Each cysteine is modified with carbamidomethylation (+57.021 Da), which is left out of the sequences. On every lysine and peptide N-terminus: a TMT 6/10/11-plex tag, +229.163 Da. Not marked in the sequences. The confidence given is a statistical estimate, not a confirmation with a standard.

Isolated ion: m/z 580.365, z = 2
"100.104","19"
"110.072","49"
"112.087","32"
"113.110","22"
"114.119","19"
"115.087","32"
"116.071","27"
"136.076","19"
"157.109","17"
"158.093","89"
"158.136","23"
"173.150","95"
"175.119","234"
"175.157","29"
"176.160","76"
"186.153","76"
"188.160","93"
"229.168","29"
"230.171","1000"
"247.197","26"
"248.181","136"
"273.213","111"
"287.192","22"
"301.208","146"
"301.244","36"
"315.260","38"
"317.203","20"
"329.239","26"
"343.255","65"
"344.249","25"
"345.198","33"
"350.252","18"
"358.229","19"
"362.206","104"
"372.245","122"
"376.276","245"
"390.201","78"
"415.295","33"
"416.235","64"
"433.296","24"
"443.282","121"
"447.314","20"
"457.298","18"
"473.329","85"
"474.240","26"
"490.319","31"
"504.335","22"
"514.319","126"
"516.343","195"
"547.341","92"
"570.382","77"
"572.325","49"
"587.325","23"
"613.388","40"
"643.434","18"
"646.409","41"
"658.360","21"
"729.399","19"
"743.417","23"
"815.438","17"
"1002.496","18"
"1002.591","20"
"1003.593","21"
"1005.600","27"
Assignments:
- 376.28: y1
- 433.30: y2
- 490.32: y3
- 547.34: y4
- 646.41: y5
- 301.21: b1
- 372.25: b2
- 443.28: b3
- 514.32: b4
- 613.39: b5
- 273.21: a1
- 344.25: a2
- 230.17: whole tag
Shortlist:
* AAAAVGGGK 99%
Chemical formula: C45[13C]8H92N12[15N]2O14 | Theoretical neutral mass: 1158.7127 Da | Matched intensity: 47% | Observed mass: 1158.715 Da | Order not fixed by the main ion series: none

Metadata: The sample is from Emiliania huxleyi. The proteins underwent trypsin digestion. Tandem mass spectra were obtained on Q Exactive HF by means of HCD fragmentation.